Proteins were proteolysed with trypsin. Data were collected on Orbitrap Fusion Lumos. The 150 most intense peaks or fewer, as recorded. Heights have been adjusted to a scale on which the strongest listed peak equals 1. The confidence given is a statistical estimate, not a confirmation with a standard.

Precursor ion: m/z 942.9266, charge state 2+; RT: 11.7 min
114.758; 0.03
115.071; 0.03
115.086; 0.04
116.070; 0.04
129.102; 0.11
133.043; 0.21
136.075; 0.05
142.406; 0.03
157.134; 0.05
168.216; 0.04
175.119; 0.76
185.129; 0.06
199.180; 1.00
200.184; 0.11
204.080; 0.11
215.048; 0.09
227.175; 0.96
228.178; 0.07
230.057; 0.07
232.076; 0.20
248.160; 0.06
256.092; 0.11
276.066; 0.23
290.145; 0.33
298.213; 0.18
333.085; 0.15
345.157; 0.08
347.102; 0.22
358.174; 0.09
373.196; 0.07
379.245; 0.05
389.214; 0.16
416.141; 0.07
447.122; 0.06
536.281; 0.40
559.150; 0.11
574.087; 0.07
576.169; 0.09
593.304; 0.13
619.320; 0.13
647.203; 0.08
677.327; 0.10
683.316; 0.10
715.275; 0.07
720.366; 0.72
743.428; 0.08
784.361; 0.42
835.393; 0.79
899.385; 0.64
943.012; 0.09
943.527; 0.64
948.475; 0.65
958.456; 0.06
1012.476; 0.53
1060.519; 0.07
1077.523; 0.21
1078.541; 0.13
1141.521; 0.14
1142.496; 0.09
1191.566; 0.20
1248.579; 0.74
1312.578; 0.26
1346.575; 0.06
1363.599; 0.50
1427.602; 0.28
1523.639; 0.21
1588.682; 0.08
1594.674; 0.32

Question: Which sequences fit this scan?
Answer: LLAC[Carbamidomethyl]DGNEIDTM[Oxidation]FVDR - confident

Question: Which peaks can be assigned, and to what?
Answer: 175.119 [y1], 290.145 [y2], 389.214 [y3], 536.281 [y4], 683.316 [y5], 784.361 [y6], 899.385 [y7], 1012.476 [y8], 1141.521 [y9], 1312.578 [y11], 1427.602 [y12], 227.175 [b2], 298.213 [b3], 619.320 [y5-CH4SO], 720.366 [y6-CH4SO], 835.393 [y7-CH4SO], 948.475 [y8-CH4SO], 1077.523 [y9-CH4SO], 1191.566 [y10-CH4SO], 1248.579 [y11-CH4SO], 1523.639 [y13-CH4SO], 1594.674 [y14-CH4SO], 199.180 [a2], 157.134 [int(LA-CO)], 185.129 [int(LA)], 204.080 [int(AC[Carbamidomethyl]-CO)], 232.076 [int(AC[Carbamidomethyl])], 276.066 [int(C[Carbamidomethyl]D)], 333.085 [int(C[Carbamidomethyl]DG)], 345.157 [int(LAC[Carbamidomethyl])], 347.102 [int(AC[Carbamidomethyl]D)], 416.141 [int(DGNE)], 133.043 [C(cam) immonium], 200.184 [a2 iso1], 228.178 [b2 iso1]

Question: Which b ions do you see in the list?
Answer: b2 and b3.

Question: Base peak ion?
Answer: It is a2 at m/z 199.180: the first 2 residues (LL), charge 1+, minus CO.

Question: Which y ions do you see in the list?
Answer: y1, y2, y3, y4, y5, y6, y7, y8, y9, y11 and y12.